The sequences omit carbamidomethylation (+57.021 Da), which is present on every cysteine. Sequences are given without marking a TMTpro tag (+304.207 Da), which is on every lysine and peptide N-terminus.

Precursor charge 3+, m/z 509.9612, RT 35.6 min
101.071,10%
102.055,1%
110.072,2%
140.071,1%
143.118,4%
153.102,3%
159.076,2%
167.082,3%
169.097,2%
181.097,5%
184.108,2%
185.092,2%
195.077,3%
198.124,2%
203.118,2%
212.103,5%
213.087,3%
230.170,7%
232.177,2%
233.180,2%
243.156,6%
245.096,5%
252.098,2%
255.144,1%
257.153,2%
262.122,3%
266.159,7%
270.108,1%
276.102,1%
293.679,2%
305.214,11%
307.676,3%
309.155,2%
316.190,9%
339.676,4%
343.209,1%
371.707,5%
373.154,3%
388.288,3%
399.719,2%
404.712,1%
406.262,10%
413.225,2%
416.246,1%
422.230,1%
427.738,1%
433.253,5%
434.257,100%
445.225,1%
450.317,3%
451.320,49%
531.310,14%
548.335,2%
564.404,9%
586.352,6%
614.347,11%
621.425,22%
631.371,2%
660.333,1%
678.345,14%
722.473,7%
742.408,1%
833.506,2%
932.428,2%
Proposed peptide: EPM(ox)QTGIK
Match confidence: near certain, 99%
Next best: none
Modifications: oxidation on M3; Molecular formula: C54[13C]14H116N12[15N]4O20S; Intensity explained: 68%; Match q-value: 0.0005; Measured neutral mass: 1526.862 Da
Interpreted peaks:
434.257 → b1
451.320 → y1
621.425 → y3
531.310 → b2
678.345 → b3
614.347 → b3-CH4SO
305.214 → cleaved tag
101.071 → Q immonium
406.262 → a1
564.404 → y2
722.473 → y4
245.096 → internal PM(ox)
373.154 → internal PM(ox)Q
833.506 → y5-NH3
159.076 → internal TG
102.055 → E immonium
276.102 → internal M(ox)Q
742.408 → b4-CH4SO
660.333 → b3-H2O

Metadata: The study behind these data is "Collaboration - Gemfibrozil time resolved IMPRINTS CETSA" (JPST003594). Taxonomy: Homo sapiens. Recorded for this sample: strain: PC3; fraction: 8. The protease here was trypsin. MS instrument: Q Exactive | fragmentation: HCD.